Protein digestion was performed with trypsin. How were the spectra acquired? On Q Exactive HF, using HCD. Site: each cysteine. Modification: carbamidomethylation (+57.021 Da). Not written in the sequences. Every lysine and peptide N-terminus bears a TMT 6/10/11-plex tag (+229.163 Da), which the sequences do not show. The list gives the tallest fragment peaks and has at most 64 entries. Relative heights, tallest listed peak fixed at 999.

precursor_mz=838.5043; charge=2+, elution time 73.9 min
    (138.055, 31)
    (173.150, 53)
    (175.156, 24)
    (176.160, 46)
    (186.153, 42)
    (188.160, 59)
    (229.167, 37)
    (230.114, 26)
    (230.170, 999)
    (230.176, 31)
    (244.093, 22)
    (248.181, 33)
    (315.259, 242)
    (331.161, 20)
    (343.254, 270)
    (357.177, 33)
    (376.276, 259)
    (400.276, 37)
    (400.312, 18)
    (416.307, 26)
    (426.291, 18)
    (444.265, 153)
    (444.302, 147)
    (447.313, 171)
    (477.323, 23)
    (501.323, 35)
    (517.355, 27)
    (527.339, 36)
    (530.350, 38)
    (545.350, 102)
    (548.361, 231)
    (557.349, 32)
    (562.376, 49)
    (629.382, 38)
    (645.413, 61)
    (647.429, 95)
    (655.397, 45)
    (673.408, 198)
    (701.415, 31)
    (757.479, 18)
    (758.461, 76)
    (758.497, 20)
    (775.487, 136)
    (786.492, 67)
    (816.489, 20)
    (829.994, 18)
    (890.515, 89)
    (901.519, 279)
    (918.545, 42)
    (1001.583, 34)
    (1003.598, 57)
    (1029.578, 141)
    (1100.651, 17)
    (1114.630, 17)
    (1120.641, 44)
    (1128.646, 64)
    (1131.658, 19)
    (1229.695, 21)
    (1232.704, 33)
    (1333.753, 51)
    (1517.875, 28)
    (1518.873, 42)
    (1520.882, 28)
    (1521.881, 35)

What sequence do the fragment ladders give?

At charge 2+, a precursor m/z of 838.5043 gives a neutral mass of 1674.994 Da.

With water plus a proton (19.018) as the starting point, the y ladder from the C-terminus reads:
y1 376.276: +357.258 = K(+229.16)
y2 447.313: +71.037 = A
y3 548.361: +101.048 = T
y4 647.429: +99.068 = V
y5 775.487: +128.058 = Q
y6 890.515: +115.028 = D
y7 1003.598: +113.083 = L/I
y8 1131.658: +128.060 = Q
y9 1232.704: +101.046 = T
y10 1333.753: +101.049 = T
Subtracting the last y ion from MH+: 342.25 = L/I with the terminal +229.16

Stepping through the b ions from the N-terminus, beginning from a proton (1.007):
b1 343.254: +342.247 = L/I with the terminal +229.16
b2 444.302: +101.048 = T
b3 545.350: +101.048 = T
b4 673.408: +128.058 = Q
b5 786.492: +113.084 = L/I
b6 901.519: +115.027 = D
b7 1029.578: +128.059 = Q
b8 1128.646: +99.068 = V
b9 1229.695: +101.049 = T
Gap between the last b ion and the whole peptide (MH+, less water): 428.30 = a gap (could be A + K(+229.16), in either order)

We match the spectrum to ITTQLDQVTAK, calculated mass 1674.992 Da. Note that the steps do not separate L from I.

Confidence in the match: confident, 99%
Labelled peaks:
- 230.114: int(TQ)
- 230.170: tag ion
- 244.093: int(DQ)
- 315.259: a1
- 331.161: int(TTQ)
- 343.254: b1
- 357.177: int(QLD)
- 376.276: y1
- 416.307: a2
- 426.291: b2-H2O
- 444.302: b2
- 447.313: y2
- 517.355: a3
- 527.339: b3-H2O
- 530.350: y3-H2O
- 545.350: b3
- 548.361: y3
- 645.413: a4
- 647.429: y4
- 655.397: b4-H2O
- 673.408: b4
- 757.479: y5-H2O
- 758.461: y5-NH3
- 758.497: a5
- 775.487: y5
- 786.492: b5
- 829.994: parent-NH3++
- 890.515: y6
- 901.519: b6
- 1001.583: a7
- 1003.598: y7
- 1029.578: b7
- 1100.651: a8
- 1114.630: y8-NH3
- 1128.646: b8
- 1131.658: y8
- 1229.695: b9
- 1232.704: y9
- 1333.753: y10